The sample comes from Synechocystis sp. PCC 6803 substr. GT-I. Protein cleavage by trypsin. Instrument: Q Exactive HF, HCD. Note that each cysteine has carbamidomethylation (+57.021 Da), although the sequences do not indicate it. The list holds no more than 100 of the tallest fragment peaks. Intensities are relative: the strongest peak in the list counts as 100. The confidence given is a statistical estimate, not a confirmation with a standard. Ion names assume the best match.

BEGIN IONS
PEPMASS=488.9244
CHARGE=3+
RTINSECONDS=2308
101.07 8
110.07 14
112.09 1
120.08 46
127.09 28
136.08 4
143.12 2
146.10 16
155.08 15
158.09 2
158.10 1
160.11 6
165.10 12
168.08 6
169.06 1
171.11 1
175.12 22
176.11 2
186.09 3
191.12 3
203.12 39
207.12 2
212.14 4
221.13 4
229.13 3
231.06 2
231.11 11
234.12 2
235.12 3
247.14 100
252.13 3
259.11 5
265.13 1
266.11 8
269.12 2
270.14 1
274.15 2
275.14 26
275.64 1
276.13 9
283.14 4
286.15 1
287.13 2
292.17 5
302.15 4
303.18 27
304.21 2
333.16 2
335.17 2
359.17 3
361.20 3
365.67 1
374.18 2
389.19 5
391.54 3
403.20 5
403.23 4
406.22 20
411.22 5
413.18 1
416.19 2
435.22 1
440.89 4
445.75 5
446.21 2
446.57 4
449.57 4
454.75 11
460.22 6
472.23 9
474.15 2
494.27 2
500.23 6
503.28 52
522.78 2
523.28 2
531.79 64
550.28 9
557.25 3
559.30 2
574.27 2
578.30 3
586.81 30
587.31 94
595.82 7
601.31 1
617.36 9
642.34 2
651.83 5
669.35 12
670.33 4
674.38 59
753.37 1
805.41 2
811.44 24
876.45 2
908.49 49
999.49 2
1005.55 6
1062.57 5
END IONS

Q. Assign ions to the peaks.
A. y1 +R = 175.12; y3 +VE = 403.23; y5 +IT = 617.36; y6 +G = 674.38; y7 +H = 811.44; y7^2 = 406.22; y8 +P = 908.49; y8^2 = 454.75; y9 +P = 1005.55; y9^2 = 503.28; y10 +G = 1062.57; y10^2 = 531.79; y11^2 +Q = 595.82; y12^2 +F = 669.35; y12^3 = 446.57; b2 +(+26)-TF = 275.14; b3 +Q = 403.20; b4 +G = 460.22; y1-NH3 = 158.09; y2-H2O = 286.15; y2-NH3 = 287.13; y8-H2O^2 = 445.75; y9-H2O^2 = 494.27; y10-H2O^2 = 522.78; y10-NH3^2 = 523.28; y11-H2O^2 = 586.81; y11-NH3^2 = 587.31; b8-NH3^2 = 416.19; a2 = 247.14; int. GP-CO = 127.09; int. GI-CO = 143.12; int. GP = 155.08; int. GI = 171.11; int. QG = 186.09; int. PH-CO = 207.12; int. PH = 235.12; int. GPP = 252.13; int. FQ = 276.13; int. QGP = 283.14; int. FQG = 333.16; int. GPPH = 389.19; Imm-Q = 101.07; Imm-H = 110.07; Imm-R-NH3 = 112.09; Imm-F = 120.08

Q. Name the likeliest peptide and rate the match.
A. (+26)-TFQGPPHGITVER (very likely, 85%) or something else (long shot, 15%)